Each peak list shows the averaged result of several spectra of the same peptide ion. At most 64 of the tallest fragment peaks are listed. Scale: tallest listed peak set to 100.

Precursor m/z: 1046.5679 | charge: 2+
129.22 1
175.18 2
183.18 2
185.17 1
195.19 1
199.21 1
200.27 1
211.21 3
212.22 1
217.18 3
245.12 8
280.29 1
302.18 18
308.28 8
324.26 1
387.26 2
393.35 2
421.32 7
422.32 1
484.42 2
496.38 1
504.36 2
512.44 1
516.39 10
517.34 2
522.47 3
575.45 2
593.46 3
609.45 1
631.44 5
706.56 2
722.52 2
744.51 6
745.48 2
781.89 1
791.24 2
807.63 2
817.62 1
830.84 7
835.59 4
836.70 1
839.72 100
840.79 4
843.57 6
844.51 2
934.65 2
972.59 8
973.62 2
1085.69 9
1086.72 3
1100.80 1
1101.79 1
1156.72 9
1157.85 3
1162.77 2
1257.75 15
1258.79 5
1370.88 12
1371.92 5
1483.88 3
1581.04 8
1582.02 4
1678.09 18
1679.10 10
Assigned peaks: 175.18 y1+ +R; 516.39 y4+ +NNI; 631.44 y5+ +D; 744.51 y6+ +L; 843.57 y7+ +V; 972.59 y8+ +E; 1085.69 y9+ +L; 1156.72 y10+ +A; 1257.75 y11+ +T; 1370.88 y12+ +L; 1483.88 y13+ +I; 1581.04 y14+ +P; 791.24 y14++; 1678.09 y15+ +P; 839.72 y15++; 245.12 b2+ +DE; 302.18 b3+ +G; 835.59 b8+; 217.18 a2+; 484.42 a5+; 807.63 a8+; 517.34 y4+ M+1; 745.48 y6+ M+1; 836.70 b8+ M+1; 844.51 y7+ M+1; 973.62 y8+ M+1; 1086.72 y9+ M+1; 1157.85 y10+ M+1; 1258.79 y11+ M+1; 1371.92 y12+ M+1; 1582.02 y14+ M+1; 1679.10 y15+ M+1
First choice: DEGLPPILTALEVLDNNIR
Posterior probability: 99%
Modified residues: none | Calculated mass: 2091.1212 Da | Bond coverage: 15 of 18 | Protein: ATP synthase subunit beta, mitochondrial (ATPB, P19023) | Location: 98-116 | Taxon: Zea mays | Order taken from the database: D1-E2, N16-I18

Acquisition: The sample under study is from Zea mays. Peptides were fragmented with HCD. Low-resolution MS/MS; allow 0.5 m/z on fragment masses.